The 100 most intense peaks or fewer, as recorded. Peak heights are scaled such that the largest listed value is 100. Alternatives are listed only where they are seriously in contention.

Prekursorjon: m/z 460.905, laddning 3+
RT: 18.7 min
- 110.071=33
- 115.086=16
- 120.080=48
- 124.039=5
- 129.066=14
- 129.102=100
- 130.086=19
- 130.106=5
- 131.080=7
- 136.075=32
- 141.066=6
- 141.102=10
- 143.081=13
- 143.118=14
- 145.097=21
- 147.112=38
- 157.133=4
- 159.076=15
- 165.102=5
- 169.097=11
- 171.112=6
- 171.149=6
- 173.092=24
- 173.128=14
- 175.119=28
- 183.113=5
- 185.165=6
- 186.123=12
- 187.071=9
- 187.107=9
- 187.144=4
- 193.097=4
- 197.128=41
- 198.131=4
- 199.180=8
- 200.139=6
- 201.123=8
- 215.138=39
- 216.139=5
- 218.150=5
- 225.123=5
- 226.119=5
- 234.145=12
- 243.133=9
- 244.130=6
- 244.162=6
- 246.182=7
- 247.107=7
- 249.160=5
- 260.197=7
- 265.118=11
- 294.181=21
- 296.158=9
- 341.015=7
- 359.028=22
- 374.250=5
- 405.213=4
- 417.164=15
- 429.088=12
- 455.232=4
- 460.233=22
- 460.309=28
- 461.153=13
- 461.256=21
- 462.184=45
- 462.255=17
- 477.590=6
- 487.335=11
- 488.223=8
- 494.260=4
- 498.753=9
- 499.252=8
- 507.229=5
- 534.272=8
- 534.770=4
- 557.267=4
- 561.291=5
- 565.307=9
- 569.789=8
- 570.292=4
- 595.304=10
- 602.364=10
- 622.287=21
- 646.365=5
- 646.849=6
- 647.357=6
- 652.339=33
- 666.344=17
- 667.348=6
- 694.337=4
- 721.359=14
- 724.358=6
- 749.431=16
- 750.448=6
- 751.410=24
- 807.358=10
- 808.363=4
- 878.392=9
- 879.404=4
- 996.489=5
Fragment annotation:
147.112: y1
294.181: y2
494.260: y4
595.304: y5
666.344: y6
455.232: y8^2+
996.489: y9
498.753: y9^2+
534.272: y10^2+
569.789: y11^2+
243.133: b2
129.102: y1-18
130.086: y1-17
405.213: y3-18
225.123: b2-18
296.158: b3-18
215.138: a2
226.119: int. ATA-18
244.130: int. ATA
120.080: imm F
130.106: y1-18 isotope
216.139: a2 isotope
499.252: y9^2+ isotope
534.770: y10^2+ isotope
570.292: y11^2+ isotope
667.348: y6 isotope
Candidates:
* EIAASDKATAEFK, 0.99
Elemental formula: C60H97N15O22; Explained intensity: 31%; Bonds covered: 9 of 12

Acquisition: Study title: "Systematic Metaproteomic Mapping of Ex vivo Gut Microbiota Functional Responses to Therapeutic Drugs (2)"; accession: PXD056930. The study tests how 312 therapeutic compounds affect the metaproteomes of six ex vivo cultured human gut microbiota, looking at functional redundancy and antimicrobial resistance proteins. This deposit holds two label-free runs from the drug-screen plates. Recorded for this sample: organism: human gut metagenome; material: feces (ex vivo cultured gut microbiota). Digestion: trypsin. Instrument and fragmentation method: Orbitrap Exploris 480, HCD.